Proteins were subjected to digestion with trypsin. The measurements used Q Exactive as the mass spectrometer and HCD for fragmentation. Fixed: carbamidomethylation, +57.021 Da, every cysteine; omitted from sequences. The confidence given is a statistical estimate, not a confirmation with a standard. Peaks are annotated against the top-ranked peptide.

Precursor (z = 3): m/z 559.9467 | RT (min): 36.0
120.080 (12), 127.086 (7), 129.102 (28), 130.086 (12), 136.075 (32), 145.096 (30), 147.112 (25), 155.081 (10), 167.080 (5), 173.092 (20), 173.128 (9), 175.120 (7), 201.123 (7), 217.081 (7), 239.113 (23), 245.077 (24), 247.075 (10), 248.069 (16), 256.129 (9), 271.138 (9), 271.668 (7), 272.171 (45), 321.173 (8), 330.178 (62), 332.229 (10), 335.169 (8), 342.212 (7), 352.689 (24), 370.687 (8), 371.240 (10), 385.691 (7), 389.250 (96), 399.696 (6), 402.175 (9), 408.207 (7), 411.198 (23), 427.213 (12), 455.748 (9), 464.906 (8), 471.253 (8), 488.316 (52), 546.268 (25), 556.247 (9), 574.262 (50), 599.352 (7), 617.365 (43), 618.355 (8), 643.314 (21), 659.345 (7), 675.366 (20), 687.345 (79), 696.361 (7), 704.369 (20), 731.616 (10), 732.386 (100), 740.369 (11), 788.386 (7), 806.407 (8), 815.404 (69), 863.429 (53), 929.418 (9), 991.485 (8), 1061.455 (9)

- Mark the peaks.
  y1+ (147.112); y2+ (389.250); y3+ (488.316); y4+ (617.365); y5+ (732.386); y6+ (863.429); y7+ (991.485); b2+ (173.092); b4+ (411.198); b5+ (574.262); b6+ (687.345); b7+ (815.404); b7++ (408.207); y1-H2O+ (129.102); y1-NH3+ (130.086); y2-H2O+ (371.240); y4-H2O+ (599.352); b2-H2O+ (155.081); b3-H2O+ (256.129); b5-H2O+ (556.247); b6-H2O++ (335.169); b7-NH3++ (399.696); b8-NH3+ (929.418); a2+ (145.096); a5+ (546.268); a6+ (659.345); internal-DE-CO (217.081); internal-TH (239.113); internal-DE (245.077); internal-MD (247.075); internal-VK(gg) (342.212); internal-THY (402.175); internal-EVK(gg) (471.253); immonium Y (136.075)

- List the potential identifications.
  ATTHYLQMDEVK(gg)K (confidence 0.99)

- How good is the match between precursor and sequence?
  -0.6 ppm, based on a calculated m/z of 559.9470.

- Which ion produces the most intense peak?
  That peak, m/z 732.386, is y5+: the last 5 residues (DEVKK), charge 1+.